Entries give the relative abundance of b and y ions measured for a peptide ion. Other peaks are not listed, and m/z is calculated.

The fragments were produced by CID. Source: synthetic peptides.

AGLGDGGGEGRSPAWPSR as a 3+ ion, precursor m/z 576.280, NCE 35
175.12 0.003 "y1", 180.11 0.001 "y3 2+"
242.15 0.036 "b3", 262.15 0.002 "y2"
273.15 0.002 "y4 2+", 299.17 0.025 "b4"
357.19 0.026 "y6 2+", 359.20 0.041 "y3"
400.71 0.012 "y7 2+", 414.20 0.069 "b5"
464.22 0.017 "b11 2+", 471.22 0.017 "b6"
478.76 0.012 "y8 2+", 507.27 0.101 "y9 2+"
507.73 0.098 "b12 2+", 528.24 0.096 "b7"
545.28 0.033 "y4", 556.26 0.019 "b13 2+"
571.79 0.005 "y10 2+", 585.26 0.001 "b8"
591.78 0.013 "b14 2+", 600.30 0.093 "y11 2+"
616.32 0.013 "y5", 628.81 0.164 "y12 2+"
657.32 0.266 "y13 2+", 684.82 0.022 "b15 2+"
713.37 0.040 "y6", 714.83 0.371 "y14 2+"
733.34 0.001 "b16 2+", 743.35 1.000 "y15 2+"
771.33 0.007 "b10", 776.86 0.008 "b17 2+"
799.89 0.096 "y16 2+", 800.40 0.096 "y7"
828.40 0.043 "y17 2+", 927.43 0.003 "b11"
956.51 0.001 "y8", 1013.53 0.001 "y9"
1014.46 0.010 "b12", 1111.51 0.001 "b13"
1182.55 0.002 "b14", 1368.63 0.001 "b15"

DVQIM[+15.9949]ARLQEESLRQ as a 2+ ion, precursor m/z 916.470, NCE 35
303.18 0.013 "y2", 343.16 0.022 "b3"
416.26 0.029 "y3", 445.22 0.035 "y7 2+"
456.25 0.023 "b4", 472.26 0.012 "b8 2+"
503.29 0.098 "y4", 536.28 0.003 "b9 2+"
603.28 0.031 "b5", 615.33 0.056 "y10 2+"
632.34 0.129 "y5", 665.33 0.029 "b11 2+"
674.32 0.041 "b6", 688.85 0.025 "y11 2+"
708.84 0.035 "b12 2+", 745.39 0.053 "y12 2+"
761.38 0.040 "y6", 765.39 0.055 "b13 2+"
809.42 0.067 "y13 2+", 830.42 0.072 "b7"
843.44 0.665 "b14 2+", 858.96 1.000 "y14 2+"
889.44 0.280 "y7", 943.50 0.041 "b8"
1002.52 0.074 "y8", 1071.56 0.024 "b9"
1158.62 0.037 "y9", 1200.60 0.099 "b10"
1229.66 0.054 "y10", 1329.65 0.095 "b11"
1416.68 0.014 "b12", 1489.78 0.003 "y12"
1529.76 0.018 "b13", 1617.84 0.005 "y13"
1685.86 0.028 "b14"

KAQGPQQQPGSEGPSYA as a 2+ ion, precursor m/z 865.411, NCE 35
253.12 0.013 "y2", 328.20 0.050 "b3"
340.15 0.011 "y3", 385.22 0.030 "b4"
437.20 0.172 "y4", 482.25 0.055 "b9 2+"
482.27 0.055 "b5", 494.22 0.324 "y5"
554.28 0.002 "b11 2+", 610.33 0.139 "b6"
618.80 0.009 "b12 2+", 623.27 0.086 "y6"
647.31 0.018 "b13 2+", 695.84 0.045 "b14 2+"
710.30 0.088 "y7", 738.39 0.467 "b7"
739.36 0.449 "b15 2+", 767.32 0.058 "y8"
820.89 1.000 "b16 2+", 864.37 0.001 "y9"
866.45 0.074 "b8", 963.50 0.059 "b9"
992.43 0.268 "y10", 1020.52 0.129 "b10"
1107.55 0.234 "b11", 1120.49 0.088 "y11"
1236.60 0.689 "b12", 1248.55 0.007 "y12"
1293.62 0.290 "b13", 1345.60 0.077 "y13"
1390.67 0.001 "b14", 1402.62 0.176 "y14"
1477.70 0.011 "b15", 1530.68 0.063 "y15"
1601.72 0.003 "y16"

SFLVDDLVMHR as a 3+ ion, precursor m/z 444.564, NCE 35
175.12 0.011 "y1", 222.11 0.003 "y3 2+"
235.11 0.128 "b2", 271.65 0.006 "y4 2+"
312.18 0.008 "y2", 328.19 0.017 "y5 2+"
348.19 0.044 "b3", 385.70 0.024 "y6 2+"
447.26 0.001 "b4", 492.75 0.331 "y8 2+"
542.29 0.015 "y4", 549.29 1.000 "y9 2+"
562.29 0.005 "b5", 579.29 0.002 "b10 2+"
622.83 0.013 "y10 2+", 655.37 0.008 "y5"
677.31 0.005 "b6", 770.40 0.003 "y6"
790.40 0.004 "b7", 885.42 0.005 "y7"
889.47 0.001 "b8", 984.49 0.001 "y8"

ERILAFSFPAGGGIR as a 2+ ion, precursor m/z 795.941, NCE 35
286.15 0.029 "b2", 288.20 0.015 "y2"
314.18 0.004 "y7 2+", 345.22 0.008 "y3"
387.72 0.005 "y8 2+", 399.24 0.011 "b3"
402.25 0.016 "y4", 409.23 0.009 "b7 2+"
431.23 0.009 "y9 2+", 459.27 0.020 "y5"
482.77 0.015 "b8 2+", 512.32 0.024 "b4"
530.30 0.025 "y6", 531.29 0.018 "b9 2+"
540.29 0.020 "y11 2+", 583.36 0.032 "b5"
595.32 0.019 "b11 2+", 596.83 0.009 "y12 2+"
623.83 0.043 "b12 2+", 627.36 0.121 "y7"
652.34 0.023 "b13 2+", 653.37 0.031 "y13 2+"
730.42 0.123 "b6", 731.42 1.000 "y14 2+"
774.43 0.243 "y8", 817.46 0.024 "b7"
861.46 0.115 "y9", 964.53 0.078 "b8"
1008.53 0.146 "y10", 1061.58 0.037 "b9"
1079.56 0.114 "y11", 1132.61 0.060 "b10"
1189.64 0.011 "b11", 1192.65 0.070 "y12"
1246.66 0.023 "b12", 1303.68 0.021 "b13"
1305.73 0.118 "y13", 1416.76 0.065 "b14"
1461.83 0.008 "y14"

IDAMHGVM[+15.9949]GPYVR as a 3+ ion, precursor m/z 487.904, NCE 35
175.12 0.009 "y1", 219.13 0.001 "y3 2+"
229.12 0.123 "b2", 267.66 0.025 "y4 2+"
274.19 0.008 "y2", 296.17 0.018 "y5 2+"
300.16 0.014 "b3", 313.14 0.003 "b6 2+"
362.68 0.017 "b7 2+", 369.68 0.077 "y6 2+"
419.22 0.003 "y7 2+", 431.20 0.011 "b4"
436.19 0.071 "b8 2+", 437.25 0.023 "y3"
447.73 0.016 "y8 2+", 464.70 0.037 "b9 2+"
516.26 0.059 "y9 2+", 534.30 0.053 "y4"
568.25 0.041 "b5", 581.78 0.049 "y10 2+"
591.32 0.145 "y5", 594.76 0.017 "b11 2+"
617.30 1.000 "y11 2+", 625.28 0.004 "b6"
644.30 0.009 "b12 2+", 674.81 0.872 "y12 2+"
724.34 0.033 "b7", 738.36 0.045 "y6"
837.43 0.002 "y7", 871.38 0.010 "b8"
894.45 0.012 "y8", 928.40 0.008 "b9"
1031.51 0.002 "y9", 1162.55 0.001 "y10"

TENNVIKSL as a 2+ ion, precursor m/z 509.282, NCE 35
219.13 0.500 "y2", 231.10 0.421 "b2"
280.19 0.001 "y5 2+", 337.22 0.002 "y6 2+"
345.14 0.029 "b3", 347.23 1.000 "y3"
394.24 0.057 "y7 2+", 400.22 0.019 "b7 2+"
443.74 0.361 "b8 2+", 459.18 0.144 "b4"
460.31 0.930 "y4", 558.25 0.579 "b5"
559.38 0.296 "y5", 671.34 0.667 "b6"
673.42 0.189 "y6", 787.47 0.961 "y7"
799.43 0.390 "b7", 886.46 0.239 "b8"
916.51 0.017 "y8"

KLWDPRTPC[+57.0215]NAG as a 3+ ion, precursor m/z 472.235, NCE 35
147.08 0.021 "y2", 214.64 0.008 "b3 2+"
242.19 0.030 "b2", 261.12 0.095 "y3"
272.15 0.028 "b4 2+", 388.18 0.042 "y7 2+"
421.15 0.054 "y4", 428.27 0.500 "b3"
436.71 0.587 "y8 2+", 449.25 0.150 "b7 2+"
494.22 0.028 "y9 2+", 497.78 0.030 "b8 2+"
518.20 0.033 "y5", 543.29 0.718 "b4"
577.79 0.317 "b9 2+", 587.26 0.046 "y10 2+"
619.25 0.039 "y6", 634.81 1.000 "b10 2+"
670.33 0.429 "b11 2+", 775.35 0.008 "y7"
796.45 0.021 "b6", 897.49 0.002 "b7"
987.43 0.001 "y9", 994.55 0.001 "b8"

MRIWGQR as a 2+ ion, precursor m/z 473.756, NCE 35
175.12 0.325 "y1", 288.15 0.354 "b2"
294.16 0.009 "b4 2+", 303.18 0.031 "y2"
322.67 0.018 "b5 2+", 330.18 0.011 "y5 2+"
360.20 0.315 "y3", 386.70 0.024 "b6 2+"
401.23 0.142 "b3", 408.24 0.105 "y6 2+"
546.28 0.690 "y4", 587.31 0.330 "b4"
644.33 0.190 "b5", 659.36 1.000 "y5"
772.39 0.669 "b6", 815.46 0.006 "y6"

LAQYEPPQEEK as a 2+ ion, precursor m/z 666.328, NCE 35
276.16 0.015 "y2", 313.19 0.070 "b3"
364.18 0.027 "y6 2+", 405.20 0.022 "y3"
428.71 0.002 "y7 2+", 476.25 0.052 "b4"
510.24 0.001 "y8 2+", 533.26 0.005 "y4"
574.27 0.151 "y9 2+", 605.29 0.441 "b5"
609.79 0.021 "y10 2+", 630.31 0.029 "y5"
702.35 0.008 "b6", 727.36 1.000 "y6"
799.40 0.004 "b7", 856.40 0.153 "y7"
927.46 0.020 "b8", 1019.47 0.189 "y8"
1056.50 0.022 "b9", 1147.53 0.011 "y9"
1185.54 0.015 "b10", 1218.56 0.001 "y10"

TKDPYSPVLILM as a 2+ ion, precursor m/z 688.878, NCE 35
230.15 0.062 "b2", 263.14 0.237 "y2"
345.18 0.051 "b3", 376.23 0.065 "y3"
395.19 0.055 "b7 2+", 442.23 0.037 "b4"
489.31 0.122 "y4", 501.27 0.082 "b9 2+"
557.81 0.424 "b10 2+", 588.38 0.079 "y5"
605.29 0.572 "b5", 614.35 1.000 "b11 2+"
638.35 0.121 "y11 2+", 692.33 0.005 "b6"
772.46 0.108 "y7", 789.38 0.026 "b7"
888.45 0.126 "b8", 935.53 0.014 "y8"
1001.53 0.177 "b9", 1032.58 0.093 "y9"
1114.61 0.648 "b10", 1147.61 0.214 "y10"
1227.70 0.096 "b11"

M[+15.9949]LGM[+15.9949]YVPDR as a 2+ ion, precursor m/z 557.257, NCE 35
175.12 0.034 "y1", 261.13 0.094 "b2"
290.15 0.010 "y2", 318.15 0.031 "b3"
325.17 0.005 "y5 2+", 387.20 1.000 "y3"
398.69 0.006 "y6 2+", 427.20 0.014 "y7 2+"
465.18 0.079 "b4", 483.74 0.012 "y8 2+"
486.27 0.164 "y4", 628.25 0.075 "b5"
649.33 0.147 "y5", 727.32 0.630 "b6"
796.37 0.090 "y6", 824.37 0.007 "b7"
853.39 0.360 "y7", 939.40 0.026 "b8"
966.47 0.021 "y8"

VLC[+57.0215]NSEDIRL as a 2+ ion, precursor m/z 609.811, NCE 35
213.16 0.108 "b2", 288.20 0.309 "y2"
373.19 0.155 "b3", 401.29 0.389 "y3"
423.72 0.003 "y7 2+", 487.23 0.089 "b4"
503.73 1.000 "y8 2+", 516.31 0.100 "y4"
544.26 0.489 "b9 2+", 560.28 0.188 "y9 2+"
574.27 0.068 "b5", 645.36 0.132 "y5"
703.31 0.043 "b6", 732.39 0.156 "y6"
818.33 0.199 "b7", 846.43 0.331 "y7"
931.42 0.140 "b8", 1006.46 0.478 "y8"
1087.52 0.007 "b9", 1119.55 0.012 "y9"